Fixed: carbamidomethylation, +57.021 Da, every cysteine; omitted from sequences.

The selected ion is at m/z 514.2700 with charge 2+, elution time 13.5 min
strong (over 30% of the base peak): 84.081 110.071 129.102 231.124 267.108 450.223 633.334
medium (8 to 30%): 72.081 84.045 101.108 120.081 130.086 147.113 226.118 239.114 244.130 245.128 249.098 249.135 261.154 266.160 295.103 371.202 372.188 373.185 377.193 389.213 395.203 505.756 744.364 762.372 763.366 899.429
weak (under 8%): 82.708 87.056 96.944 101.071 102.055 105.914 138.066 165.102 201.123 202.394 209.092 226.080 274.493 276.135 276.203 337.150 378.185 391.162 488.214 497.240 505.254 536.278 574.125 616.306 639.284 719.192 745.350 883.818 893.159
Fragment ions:
- immonium K-NH3, 84.081
- y1-H2O, 129.102
- y5, 633.334
- immonium H, 110.071
- int HE, 267.108
- y7 2+, 450.223
- y6-H2O, 744.364
- b3, 395.203
- y2, 261.154
- y7, 899.429
- y6, 762.372
- y1, 147.113
- b3-H2O, 377.193
- b2, 266.160
- immonium F, 120.081
- int PFQ, 373.185
- int HE-CO, 239.114
- y1-NH3, 130.086
- y3-NH3, 372.188
- parent-NH3 2+, 505.756
- b2-NH3, 249.135
- int HE-H2O, 249.098
- immonium E-H2O, 84.045
- y3-H2O, 371.202
- a1, 101.108
- int PF, 245.128
- y2-NH3, 244.130
- y3, 389.213
- y4, 536.278
- y6-NH3, 745.350
- immonium Q, 101.071
- y5-NH3, 616.306
- int FQ, 276.135
- immonium E, 102.055
- immonium N, 87.056
Possible identities:
1. KHEPFQNK	99%
Mods: none
Molecular formula: C46H70N14O13
Calculated monoisotopic mass: 1026.5247 Da
Precursor mass error: +0.7 ppm
Organism: Pseudoramibacter alactolyticus
Neutral mass: 1026.525 Da

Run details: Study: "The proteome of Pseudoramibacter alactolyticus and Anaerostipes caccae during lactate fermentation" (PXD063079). The study covers Anaerostipes caccae and Pseudoramibacter alactolyticus. Proteomics of the chain-elongating bacteria Pseudoramibacter alactolyticus and Anaerostipes caccae grown on lactate with added acetate. For P. alactolyticus, the effect of leaving out acetate on the soluble proteome was also tested by comparing cultures grown on lactate with and without acetate. Proteins were digested with trypsin. MS2 spectra: HCD, acquired on Q Exactive.